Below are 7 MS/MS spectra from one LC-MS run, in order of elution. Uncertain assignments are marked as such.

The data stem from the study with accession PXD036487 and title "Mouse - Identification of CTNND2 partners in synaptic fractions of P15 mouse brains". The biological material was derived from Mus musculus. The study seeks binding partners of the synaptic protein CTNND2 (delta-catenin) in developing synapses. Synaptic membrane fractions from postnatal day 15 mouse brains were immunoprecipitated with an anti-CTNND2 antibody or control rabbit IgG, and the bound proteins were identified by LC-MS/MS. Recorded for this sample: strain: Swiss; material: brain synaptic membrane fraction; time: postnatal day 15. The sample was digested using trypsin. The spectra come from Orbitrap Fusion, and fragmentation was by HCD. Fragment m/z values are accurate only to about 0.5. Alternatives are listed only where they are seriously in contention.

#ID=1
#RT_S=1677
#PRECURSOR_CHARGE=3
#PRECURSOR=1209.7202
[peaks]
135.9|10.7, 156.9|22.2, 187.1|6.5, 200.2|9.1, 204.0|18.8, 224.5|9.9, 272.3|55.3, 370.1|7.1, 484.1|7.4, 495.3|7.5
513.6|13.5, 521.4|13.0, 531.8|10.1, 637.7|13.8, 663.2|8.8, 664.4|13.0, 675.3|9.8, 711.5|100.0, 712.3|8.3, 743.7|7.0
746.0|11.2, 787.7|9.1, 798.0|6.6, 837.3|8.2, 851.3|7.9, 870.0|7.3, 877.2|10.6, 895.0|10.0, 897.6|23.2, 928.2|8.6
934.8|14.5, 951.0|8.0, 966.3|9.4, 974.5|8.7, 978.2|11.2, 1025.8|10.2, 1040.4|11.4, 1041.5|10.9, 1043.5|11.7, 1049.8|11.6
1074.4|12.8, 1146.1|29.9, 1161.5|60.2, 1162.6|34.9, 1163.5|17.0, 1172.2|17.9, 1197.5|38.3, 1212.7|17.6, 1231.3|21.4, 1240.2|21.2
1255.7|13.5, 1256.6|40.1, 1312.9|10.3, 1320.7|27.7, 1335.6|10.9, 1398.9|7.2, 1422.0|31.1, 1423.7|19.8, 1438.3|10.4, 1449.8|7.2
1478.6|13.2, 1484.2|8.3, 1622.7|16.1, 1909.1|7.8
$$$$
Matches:
1. LALVFLACVVLSILAIYAGVIKTAFAPPDIPVCLL	very weak, 35%
2. none of these	moderate, 65%
Neutral mass: 3626.139 Da
Peak labels:
m/z 1255.7: y12
m/z 1398.9: y27^2
m/z 966.3: b19^2 or y9
m/z 135.9: imm Y

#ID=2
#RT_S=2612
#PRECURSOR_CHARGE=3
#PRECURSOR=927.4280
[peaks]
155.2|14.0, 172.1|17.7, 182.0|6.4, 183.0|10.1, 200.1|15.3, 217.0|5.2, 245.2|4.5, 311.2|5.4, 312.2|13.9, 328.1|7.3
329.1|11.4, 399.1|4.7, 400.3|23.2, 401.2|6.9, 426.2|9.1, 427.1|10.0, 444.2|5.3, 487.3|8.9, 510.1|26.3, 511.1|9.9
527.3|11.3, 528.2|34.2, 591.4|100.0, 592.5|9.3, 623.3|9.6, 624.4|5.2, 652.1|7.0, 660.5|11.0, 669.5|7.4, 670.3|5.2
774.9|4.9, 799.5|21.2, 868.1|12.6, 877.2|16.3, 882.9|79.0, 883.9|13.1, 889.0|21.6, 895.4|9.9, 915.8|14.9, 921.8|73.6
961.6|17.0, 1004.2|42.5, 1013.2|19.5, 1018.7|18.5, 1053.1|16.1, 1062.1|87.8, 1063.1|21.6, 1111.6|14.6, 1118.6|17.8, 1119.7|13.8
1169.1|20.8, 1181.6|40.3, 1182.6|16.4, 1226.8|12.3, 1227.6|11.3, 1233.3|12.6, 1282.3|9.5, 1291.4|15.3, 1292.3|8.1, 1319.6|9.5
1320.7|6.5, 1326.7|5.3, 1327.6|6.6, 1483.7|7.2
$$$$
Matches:
1. QAEDTISNASSQLSS[Phospho]PPTSPQSSPRK	moderate, 75%
2. QAEDTISNASSQLS[Phospho]SPPTSPQSSPRK	very weak, 20%
Neutral mass: 2779.262 Da
Peak labels (top candidate):
m/z 400.3: y3
m/z 487.3: y4
m/z 799.5: y7
m/z 1181.6: y11
m/z 591.4: y11^2
m/z 774.9: y14^2
m/z 961.6: y18^2
m/z 1018.7: y19^2
m/z 1062.1: y20^2
m/z 1118.6: y21^2
m/z 1169.1: y22^2
m/z 1226.8: y23^2
m/z 1291.4: y24^2
m/z 1326.7: y25^2
m/z 200.1: b2
m/z 329.1: b3
m/z 444.2: b4
m/z 669.5: y13-H3PO4^2
m/z 877.2: y17-H3PO4^2
m/z 1013.2: y20-H3PO4^2
m/z 1053.1: y20-H2O^2
m/z 1282.3: y24-H2O^2
m/z 182.0: b2-H2O
m/z 183.0: b2-NH3
m/z 311.2: b3-H2O
m/z 312.2: b3-NH3
m/z 426.2: b4-H2O
m/z 427.1: b4-NH3
m/z 528.2: b5-NH3
m/z 1327.6: b13-H2O
m/z 172.1: a2
m/z 527.3: b5-H2O or y15-H3PO4^3
m/z 921.8: parent-H2O^3
m/z 401.2: y3+i
m/z 1182.6: y11+i

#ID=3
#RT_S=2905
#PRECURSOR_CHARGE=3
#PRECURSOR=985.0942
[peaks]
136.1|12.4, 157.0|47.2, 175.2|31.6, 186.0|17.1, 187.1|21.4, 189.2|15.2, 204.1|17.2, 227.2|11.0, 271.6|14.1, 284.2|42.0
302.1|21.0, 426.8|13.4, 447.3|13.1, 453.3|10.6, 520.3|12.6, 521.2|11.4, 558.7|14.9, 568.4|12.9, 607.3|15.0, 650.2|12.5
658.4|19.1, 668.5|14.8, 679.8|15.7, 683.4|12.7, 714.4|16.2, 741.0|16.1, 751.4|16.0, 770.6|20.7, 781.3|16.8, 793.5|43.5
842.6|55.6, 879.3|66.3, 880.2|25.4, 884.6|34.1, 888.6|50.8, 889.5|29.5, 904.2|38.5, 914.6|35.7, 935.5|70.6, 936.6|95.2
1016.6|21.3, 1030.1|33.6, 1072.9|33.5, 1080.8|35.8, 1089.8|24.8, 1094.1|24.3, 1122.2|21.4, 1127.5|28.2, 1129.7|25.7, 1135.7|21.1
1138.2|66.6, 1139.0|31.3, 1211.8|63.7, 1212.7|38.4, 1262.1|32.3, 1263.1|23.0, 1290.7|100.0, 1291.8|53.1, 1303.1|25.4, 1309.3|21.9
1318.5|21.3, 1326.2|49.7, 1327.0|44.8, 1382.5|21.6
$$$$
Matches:
1. STLAGTFGGLQGDHAHEMENSEDTYER as its M+1 isotope	strong, 90%
Backbone bonds with an ion: 12 of 26; Neutral mass: 2952.261 Da (M+1 peak); Residues whose order the peaks leave open: S1-T2, L10-A15, H16-S21, T24-E26
Peak labels:
m/z 175.2: y1
m/z 568.4: y4
m/z 683.4: y5
m/z 770.6: y12^2
m/z 1080.8: y18^2
m/z 1138.2: y20^2
m/z 1211.8: y21^2
m/z 1262.1: y22^2
m/z 1290.7: y23^2
m/z 1326.2: y24^2
m/z 884.6: y24^3
m/z 1382.5: y25^2
m/z 189.2: b2
m/z 302.1: b3
m/z 714.4: b21^3
m/z 1135.7: b22^2
m/z 157.0: y1-H2O
m/z 284.2: b3-H2O
m/z 1016.6: b11-NH3
m/z 136.1: imm Y

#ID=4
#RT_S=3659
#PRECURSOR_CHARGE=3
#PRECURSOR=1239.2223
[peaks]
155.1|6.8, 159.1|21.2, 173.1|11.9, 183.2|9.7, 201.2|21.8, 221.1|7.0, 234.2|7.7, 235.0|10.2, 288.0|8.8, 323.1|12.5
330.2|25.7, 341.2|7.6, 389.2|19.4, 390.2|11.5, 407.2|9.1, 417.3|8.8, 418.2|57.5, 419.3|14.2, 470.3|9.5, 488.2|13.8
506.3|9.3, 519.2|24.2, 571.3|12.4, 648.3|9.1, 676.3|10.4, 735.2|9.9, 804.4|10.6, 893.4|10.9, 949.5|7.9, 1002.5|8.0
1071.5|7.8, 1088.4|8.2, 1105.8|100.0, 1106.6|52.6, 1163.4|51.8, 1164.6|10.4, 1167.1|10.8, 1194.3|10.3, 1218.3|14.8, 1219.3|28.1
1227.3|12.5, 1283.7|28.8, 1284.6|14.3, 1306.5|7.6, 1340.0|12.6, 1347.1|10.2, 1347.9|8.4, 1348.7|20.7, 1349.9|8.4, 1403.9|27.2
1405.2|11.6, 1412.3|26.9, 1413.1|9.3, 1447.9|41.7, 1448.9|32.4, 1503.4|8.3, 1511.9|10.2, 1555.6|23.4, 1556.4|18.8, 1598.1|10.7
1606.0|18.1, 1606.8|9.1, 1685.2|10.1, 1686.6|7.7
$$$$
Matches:
1. VTFSATSQAQELQDPSQHSYYD[Dehydrated]SGLEESETPSSK	very weak, 35%
2. VTFSATSQAQELQDPSQHS[Dehydrated]YYDSGLEESETPSSK	very weak, 25%
3. VTFSATSQAQELQDPSQHSYYDS[Dehydrated]GLEESETPSSK	very weak, 20%
4. VTFSATSQAQELQDPS[Dehydrated]QHSYYDSGLEESETPSSK	very weak, 5%
5. none of these	very weak, 15%
Neutral mass: 3714.645 Da
Peak labels (top candidate):
m/z 234.2: y2
m/z 418.2: y4
m/z 519.2: y5
m/z 648.3: y6
m/z 735.2: y7
m/z 1106.6: y10
m/z 949.5: y17^2
m/z 1105.8: y20^2
m/z 1227.3: y22^2
m/z 1283.7: y23^2
m/z 1412.3: y25^2
m/z 1447.9: y26^2
m/z 1511.9: y27^2
m/z 1555.6: y28^2
m/z 1606.0: y29^2
m/z 1685.2: y31^2
m/z 201.2: b2
m/z 506.3: b5
m/z 893.4: b9
m/z 183.2: b2-H2O
m/z 330.2: b3-H2O
m/z 417.3: b4-H2O
m/z 804.4: b8-H2O
m/z 173.1: a2
m/z 407.2: a4
m/z 676.3: b7-H2O or y18^3
m/z 1163.4: y11 or y21^2
m/z 419.3: y4+i

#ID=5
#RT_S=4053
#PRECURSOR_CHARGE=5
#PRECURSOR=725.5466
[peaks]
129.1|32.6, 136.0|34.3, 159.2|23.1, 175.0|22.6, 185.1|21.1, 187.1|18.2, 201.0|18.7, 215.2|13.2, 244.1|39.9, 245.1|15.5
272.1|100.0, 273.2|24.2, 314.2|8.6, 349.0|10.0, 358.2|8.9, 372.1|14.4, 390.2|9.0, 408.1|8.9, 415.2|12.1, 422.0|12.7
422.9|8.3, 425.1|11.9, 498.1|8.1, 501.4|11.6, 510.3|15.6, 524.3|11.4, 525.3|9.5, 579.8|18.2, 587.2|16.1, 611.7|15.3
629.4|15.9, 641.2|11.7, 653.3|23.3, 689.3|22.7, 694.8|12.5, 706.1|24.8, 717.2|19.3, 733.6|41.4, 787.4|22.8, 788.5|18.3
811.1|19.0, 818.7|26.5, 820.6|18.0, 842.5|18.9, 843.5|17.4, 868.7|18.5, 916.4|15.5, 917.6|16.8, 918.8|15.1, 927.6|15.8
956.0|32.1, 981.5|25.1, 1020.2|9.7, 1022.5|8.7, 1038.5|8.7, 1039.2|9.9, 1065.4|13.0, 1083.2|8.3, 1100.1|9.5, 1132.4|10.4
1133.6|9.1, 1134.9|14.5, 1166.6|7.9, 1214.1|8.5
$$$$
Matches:
1. SSKPIKRPVLDPFIGYDEDSMDSETSSMTSFR as its M+1 isotope	strong, 90%
Backbone bonds with an ion: 5 of 31; Neutral mass: 3622.697 Da (M+1 peak); Residues whose order the peaks leave open: S1-G15, Y16-D22, S23-E24, T25-S27, T29-R32
Peak labels:
m/z 510.3: y4
m/z 641.2: y5
m/z 916.4: y8
m/z 1132.4: y10
m/z 818.7: b15^2
m/z 175.0: y1 or b2
m/z 733.6: b13^2 or y13^2
m/z 136.0: imm Y
m/z 1133.6: y10+i

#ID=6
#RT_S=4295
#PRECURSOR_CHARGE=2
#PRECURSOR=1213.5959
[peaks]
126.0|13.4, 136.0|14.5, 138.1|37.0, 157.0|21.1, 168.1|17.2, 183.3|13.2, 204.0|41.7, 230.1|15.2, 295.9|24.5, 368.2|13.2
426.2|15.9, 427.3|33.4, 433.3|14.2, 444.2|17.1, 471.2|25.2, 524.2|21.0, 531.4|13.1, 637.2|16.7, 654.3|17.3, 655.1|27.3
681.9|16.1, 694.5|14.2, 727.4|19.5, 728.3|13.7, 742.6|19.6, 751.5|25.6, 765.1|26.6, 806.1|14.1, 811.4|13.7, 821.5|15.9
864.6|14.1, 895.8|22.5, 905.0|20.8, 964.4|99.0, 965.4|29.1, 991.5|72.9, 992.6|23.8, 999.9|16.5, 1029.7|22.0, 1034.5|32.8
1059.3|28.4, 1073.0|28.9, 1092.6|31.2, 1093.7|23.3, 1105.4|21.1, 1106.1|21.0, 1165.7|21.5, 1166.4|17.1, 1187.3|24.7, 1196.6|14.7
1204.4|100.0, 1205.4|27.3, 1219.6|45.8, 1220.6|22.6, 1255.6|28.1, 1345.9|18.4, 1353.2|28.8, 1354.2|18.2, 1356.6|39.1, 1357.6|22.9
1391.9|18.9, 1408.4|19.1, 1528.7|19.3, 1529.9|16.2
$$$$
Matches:
1. QSPMPLGASSLTYQPSSYGQGLR as its M+1 isotope	strong, 90%
Backbone bonds with an ion: 6 of 22; Neutral mass: 2425.177 Da (M+1 peak); Residues whose order the peaks leave open: Q1-M4, P5-L6, G7-L11, P15-R23
Peak labels:
m/z 964.4: y9
m/z 1092.6: y10
m/z 1255.6: y11
m/z 1356.6: y12
m/z 991.5: y19^2
m/z 444.2: b4
m/z 654.3: b6
m/z 426.2: b4-H2O
m/z 427.3: b4-NH3
m/z 524.2: b5-NH3
m/z 637.2: b6-NH3
m/z 694.5: b7-NH3
m/z 1204.4: parent-H2O^2
m/z 136.0: imm Y
m/z 965.4: y9+i
m/z 1093.7: y10+i
m/z 1357.6: y12+i

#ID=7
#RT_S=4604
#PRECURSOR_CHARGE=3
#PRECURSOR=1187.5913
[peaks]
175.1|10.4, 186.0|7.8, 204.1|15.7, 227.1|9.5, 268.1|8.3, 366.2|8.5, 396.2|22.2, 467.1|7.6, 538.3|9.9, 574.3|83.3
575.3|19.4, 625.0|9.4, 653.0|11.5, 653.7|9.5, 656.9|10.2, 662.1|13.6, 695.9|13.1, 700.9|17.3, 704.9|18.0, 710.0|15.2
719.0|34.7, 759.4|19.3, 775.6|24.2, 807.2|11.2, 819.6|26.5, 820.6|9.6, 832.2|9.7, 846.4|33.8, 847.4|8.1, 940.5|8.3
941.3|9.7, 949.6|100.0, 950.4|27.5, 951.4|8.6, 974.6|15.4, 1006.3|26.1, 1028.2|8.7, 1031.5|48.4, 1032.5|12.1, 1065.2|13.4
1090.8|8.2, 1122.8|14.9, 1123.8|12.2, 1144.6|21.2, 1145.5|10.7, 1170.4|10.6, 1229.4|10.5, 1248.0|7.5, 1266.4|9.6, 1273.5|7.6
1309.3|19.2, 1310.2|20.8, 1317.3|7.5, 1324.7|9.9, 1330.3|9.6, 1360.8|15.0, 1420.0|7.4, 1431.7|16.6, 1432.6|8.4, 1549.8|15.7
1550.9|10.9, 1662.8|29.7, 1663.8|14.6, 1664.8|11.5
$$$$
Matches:
1. SRSSSLNSTDSGSGLLLPGLQAASELGQSGQPSSQR as its M+1 isotope	strong, 90%
Backbone bonds with an ion: 14 of 35; Neutral mass: 3559.752 Da (M+1 peak); Residues whose order the peaks leave open: S1-S13, G14-L15, P18-A22, G30-Q31, P32-Q35
Peak labels:
m/z 175.1: y1
m/z 574.3: y5
m/z 759.4: y7
m/z 846.4: y8
m/z 974.6: y9
m/z 1031.5: y10
m/z 1144.6: y11
m/z 1273.5: y12
m/z 1360.8: y13
m/z 1431.7: y14
m/z 949.6: y19^2
m/z 1006.3: y20^2
m/z 1266.4: b13
m/z 719.0: b15^2
m/z 1549.8: b16
m/z 775.6: b16^2
m/z 1662.8: b17
m/z 832.2: b17^2
m/z 1065.2: b22^2
m/z 940.5: y19-H2O^2
m/z 227.1: b2-NH3
m/z 575.3: y5+i
m/z 847.4: y8+i
m/z 1032.5: y10+i
m/z 1145.5: y11+i
m/z 1432.6: y14+i
m/z 1550.9: b16+i
m/z 1663.8: b17+i